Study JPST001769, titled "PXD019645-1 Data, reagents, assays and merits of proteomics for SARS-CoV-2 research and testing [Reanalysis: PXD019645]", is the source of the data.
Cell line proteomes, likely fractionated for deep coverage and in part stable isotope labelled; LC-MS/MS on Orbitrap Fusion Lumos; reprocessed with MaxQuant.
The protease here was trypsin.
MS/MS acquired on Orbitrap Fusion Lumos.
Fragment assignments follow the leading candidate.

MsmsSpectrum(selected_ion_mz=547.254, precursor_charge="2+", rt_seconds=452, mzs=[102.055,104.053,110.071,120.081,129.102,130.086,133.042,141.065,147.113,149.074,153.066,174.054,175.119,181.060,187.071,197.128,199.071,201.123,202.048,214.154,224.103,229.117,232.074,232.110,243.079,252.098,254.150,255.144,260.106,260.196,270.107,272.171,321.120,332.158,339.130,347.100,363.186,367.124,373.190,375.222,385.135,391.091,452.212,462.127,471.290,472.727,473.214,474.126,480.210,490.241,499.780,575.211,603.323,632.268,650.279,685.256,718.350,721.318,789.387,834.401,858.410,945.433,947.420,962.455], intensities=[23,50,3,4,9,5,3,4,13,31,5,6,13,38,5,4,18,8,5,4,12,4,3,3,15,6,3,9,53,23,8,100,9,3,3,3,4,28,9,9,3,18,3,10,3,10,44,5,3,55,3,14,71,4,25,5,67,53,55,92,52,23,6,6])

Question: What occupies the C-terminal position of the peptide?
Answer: The residue is lysine (K).

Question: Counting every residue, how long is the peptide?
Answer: Length: 9 residues.

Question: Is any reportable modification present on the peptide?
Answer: Yes: carbamidomethylation on C5.

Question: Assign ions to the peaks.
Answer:
104.053  imm. M
129.102  y1-H2O
130.086  y1-NH3
133.042  imm. C(cam)
147.113  y1
201.123  int(DL-CO)
229.117  int(DL)
232.074  int(AC(cam))
232.110  a2
243.079  b2-NH3
260.106  b2
260.196  y2
347.100  int(AC(cam)D)
373.190  b3
375.222  y3
391.091  int(C(cam)DD)
462.127  int(AC(cam)DD)
472.727  y8-H2O^2+
473.214  int(QLAC(cam))
632.268  y5-H2O
650.279  y5
721.318  y6
834.401  y7
945.433  y8-NH3
962.455  y8

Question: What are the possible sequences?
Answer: MQLAC(cam)DDLK
Assignment confidence: very strong

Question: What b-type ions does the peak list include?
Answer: b2 and b3.